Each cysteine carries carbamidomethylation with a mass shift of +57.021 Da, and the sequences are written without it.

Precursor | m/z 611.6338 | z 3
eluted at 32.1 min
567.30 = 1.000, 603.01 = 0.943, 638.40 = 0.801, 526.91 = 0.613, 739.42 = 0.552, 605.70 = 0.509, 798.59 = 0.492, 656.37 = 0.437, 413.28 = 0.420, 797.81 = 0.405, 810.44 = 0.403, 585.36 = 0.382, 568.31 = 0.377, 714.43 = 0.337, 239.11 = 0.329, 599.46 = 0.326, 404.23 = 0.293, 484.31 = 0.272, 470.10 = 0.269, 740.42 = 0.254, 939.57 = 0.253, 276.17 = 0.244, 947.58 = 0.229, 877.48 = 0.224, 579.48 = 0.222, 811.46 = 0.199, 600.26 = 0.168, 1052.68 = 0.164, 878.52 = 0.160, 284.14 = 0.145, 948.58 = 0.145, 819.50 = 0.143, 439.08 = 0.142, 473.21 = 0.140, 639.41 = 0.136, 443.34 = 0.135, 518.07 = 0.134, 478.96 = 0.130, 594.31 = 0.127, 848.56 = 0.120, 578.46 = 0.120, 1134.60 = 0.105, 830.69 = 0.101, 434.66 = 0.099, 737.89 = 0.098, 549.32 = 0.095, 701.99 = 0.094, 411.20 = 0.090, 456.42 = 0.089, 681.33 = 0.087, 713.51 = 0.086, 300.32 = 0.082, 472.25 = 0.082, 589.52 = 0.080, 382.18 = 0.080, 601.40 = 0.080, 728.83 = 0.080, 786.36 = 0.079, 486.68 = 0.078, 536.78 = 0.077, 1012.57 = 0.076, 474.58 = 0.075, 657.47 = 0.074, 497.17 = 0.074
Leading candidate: HTPHLLGEAYN[+0.9840]WHTR - 0.95
Elemental formula: C83H117N25O23 | Monoisotopic mass: 1831.8754 Da | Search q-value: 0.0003 | Order taken from the database: P3-H4, G7-E8, T14-R15
Identified fragments: 239.11 b2, 276.17 y2, 300.32 y4^2, 413.28 y3, 443.34 b8^2, 473.21 b4, 478.96 b9^2, 599.46 y4, 600.26 y4 13C, 605.70 p-H2O^3, 681.33 y11^2 or b6-H2O, 701.99 b12-H2O^2, 714.43 y5, 797.81 y13^2, 848.56 y14^2, 877.48 y6, 878.52 y6 13C, 1134.60 y9

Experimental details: The origin of the sample is Cutibacterium granulosum DSM 20700. Enzyme: trypsin. How were the spectra acquired? On Orbitrap Fusion Lumos, using CID. Expect fragment mass errors of up to 0.5 m/z.